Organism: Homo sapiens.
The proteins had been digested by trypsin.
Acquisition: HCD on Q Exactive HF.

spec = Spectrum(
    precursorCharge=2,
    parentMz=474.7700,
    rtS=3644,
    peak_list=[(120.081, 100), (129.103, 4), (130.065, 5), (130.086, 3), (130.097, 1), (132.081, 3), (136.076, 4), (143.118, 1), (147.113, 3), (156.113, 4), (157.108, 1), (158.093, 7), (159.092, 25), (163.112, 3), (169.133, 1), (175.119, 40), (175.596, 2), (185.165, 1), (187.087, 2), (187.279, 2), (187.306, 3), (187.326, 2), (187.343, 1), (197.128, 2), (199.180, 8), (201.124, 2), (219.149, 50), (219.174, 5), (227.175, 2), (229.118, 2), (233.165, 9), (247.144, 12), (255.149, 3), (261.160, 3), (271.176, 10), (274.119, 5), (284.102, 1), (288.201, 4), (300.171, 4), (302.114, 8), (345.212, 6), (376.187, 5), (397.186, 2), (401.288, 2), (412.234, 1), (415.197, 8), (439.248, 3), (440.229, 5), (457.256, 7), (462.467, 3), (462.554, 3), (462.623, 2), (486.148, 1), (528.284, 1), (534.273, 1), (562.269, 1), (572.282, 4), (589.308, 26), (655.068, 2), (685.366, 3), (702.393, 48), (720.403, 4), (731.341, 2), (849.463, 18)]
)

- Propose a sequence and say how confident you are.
  VFLDWLR
Conf.: 99%

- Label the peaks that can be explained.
  - imm. F, 120.081
- y1-H2O, 157.108
- y1-NH3, 158.093
- imm. W, 159.092
- y1, 175.119
- int LD-CO, 201.124
- a2, 219.149
- int LD, 229.118
- int FL-CO, 233.165
- b2, 247.144
- int FL, 261.160
- y2-NH3, 271.176
- int DW-CO, 274.119
- y2, 288.201
- int WL, 300.171
- int DW, 302.114
- int FLD, 376.187
- int LDW, 415.197
- y3-NH3, 457.256
- int LDWL, 528.284
- int FLDW, 562.269
- y4-NH3, 572.282
- y4, 589.308
- y5-NH3, 685.366
- y5, 702.393
- y6, 849.463

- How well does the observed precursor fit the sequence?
  The m/z calculates to 474.7687, so the error is +2.7 ppm.